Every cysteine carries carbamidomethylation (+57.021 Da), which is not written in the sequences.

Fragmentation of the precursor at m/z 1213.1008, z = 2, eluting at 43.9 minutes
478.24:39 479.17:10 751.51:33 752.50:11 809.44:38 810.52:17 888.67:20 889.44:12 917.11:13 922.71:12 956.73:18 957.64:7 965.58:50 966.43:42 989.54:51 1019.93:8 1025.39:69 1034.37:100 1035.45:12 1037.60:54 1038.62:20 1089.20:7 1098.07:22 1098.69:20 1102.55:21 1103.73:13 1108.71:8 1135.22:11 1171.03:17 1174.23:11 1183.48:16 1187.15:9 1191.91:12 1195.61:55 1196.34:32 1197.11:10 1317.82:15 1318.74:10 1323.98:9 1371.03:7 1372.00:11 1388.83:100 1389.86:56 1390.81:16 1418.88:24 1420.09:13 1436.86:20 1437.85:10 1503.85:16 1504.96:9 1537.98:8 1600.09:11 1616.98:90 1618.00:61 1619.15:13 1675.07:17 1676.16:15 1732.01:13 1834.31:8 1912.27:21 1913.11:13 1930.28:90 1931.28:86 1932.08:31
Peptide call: VMKHPTDLDASKITHGQFDER, 99%
Mods: none
Share of listed intensity explained: 75%
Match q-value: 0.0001
Observed mass: 2424.187 Da
Order not fixed by the main ion series: V1-M2, T6-D7, G16-R21
Assigned peaks:
m/z 1034.37: y18^2
m/z 1388.83: y12
m/z 1616.98: y14
m/z 1930.28: y17
m/z 1931.28: y17 M+1
m/z 1618.00: y14 M+1
m/z 1389.86: y12 M+1
m/z 1195.61: b11
m/z 1037.60: b9
m/z 989.54: y8
m/z 965.58: y17^2
m/z 478.24: b4-H2O
m/z 809.44: b7
m/z 751.51: y6
m/z 1418.88: b13-H2O
m/z 1098.07: y19^2
m/z 1102.55: y9
m/z 1038.62: b9 M+1
m/z 888.67: y7
m/z 1436.86: b13
m/z 956.73: y17-H2O^2
m/z 810.52: b7 M+1
m/z 1675.07: b15
m/z 1503.85: y13
m/z 1317.82: y11
m/z 1676.16: b15 M+1
m/z 1103.73: y9 M+1
m/z 917.11: y16^2
m/z 1732.01: y15 or b16
m/z 922.71: b8
m/z 752.50: y6 M+1
m/z 479.17: b4-H2O M+1
m/z 1318.74: y11 M+1
m/z 1437.85: b13 M+1
m/z 1323.98: b12
m/z 1504.96: y13 M+1
m/z 1537.98: b14
m/z 1108.71: b10
m/z 1371.03: y12-H2O
m/z 1089.20: y19-H2O^2

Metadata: The digest was prepared with trypsin. Fragment masses are of low resolution, good to about 0.5 m/z.